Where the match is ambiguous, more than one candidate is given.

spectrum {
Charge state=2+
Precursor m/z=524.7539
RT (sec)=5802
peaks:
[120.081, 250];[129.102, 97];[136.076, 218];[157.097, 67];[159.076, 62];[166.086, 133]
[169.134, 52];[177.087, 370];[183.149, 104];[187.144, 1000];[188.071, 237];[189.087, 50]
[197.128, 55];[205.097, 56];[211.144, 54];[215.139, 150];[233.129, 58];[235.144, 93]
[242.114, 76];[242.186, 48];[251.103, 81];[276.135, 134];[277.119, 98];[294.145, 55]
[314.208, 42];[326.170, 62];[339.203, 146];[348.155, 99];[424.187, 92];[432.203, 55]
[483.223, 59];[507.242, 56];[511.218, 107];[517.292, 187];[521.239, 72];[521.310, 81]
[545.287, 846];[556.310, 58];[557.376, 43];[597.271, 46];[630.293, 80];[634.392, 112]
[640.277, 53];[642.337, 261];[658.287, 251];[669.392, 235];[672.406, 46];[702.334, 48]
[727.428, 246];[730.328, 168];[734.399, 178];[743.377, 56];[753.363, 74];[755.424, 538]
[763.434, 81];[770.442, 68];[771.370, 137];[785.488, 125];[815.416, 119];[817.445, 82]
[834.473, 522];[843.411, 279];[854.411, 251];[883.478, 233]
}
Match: SPYYFLTSA - 0.99
Modifications: none | Molecular formula: C51H69N9O15 | Calculated mass: 1047.4913 Da | Share of listed intensity explained: 22% | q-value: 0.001 | From protein: Gamma-secretase subunit APH-1A (APH1A, Q96BI3) | Position in protein: 153-161 | Neutral mass: 1047.493 Da
Fragment annotation: 120.08 F immonium | 136.08 Y immonium | 157.10 a2+ | 159.08 y2-H2O+ | 177.09 y2+ | 348.16 b3+ | 483.22 a4+ | 511.22 b4+ | 630.29 a5+ | 640.28 b5-H2O+ | 658.29 b5+ | 743.38 a6+ | 753.36 b6-H2O+ | 771.37 b6+ | 854.41 b7-H2O+

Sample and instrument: The material is from Homo sapiens. Conditions of this sample: material: primary tumor tissue (colon); clinical group: colorectal adenocarcinoma; extract: HLA class I peptides (W6/32 immunoprecipitation). Enzyme field: none; sample not digested. Instrument of acquisition: Orbitrap Ascend.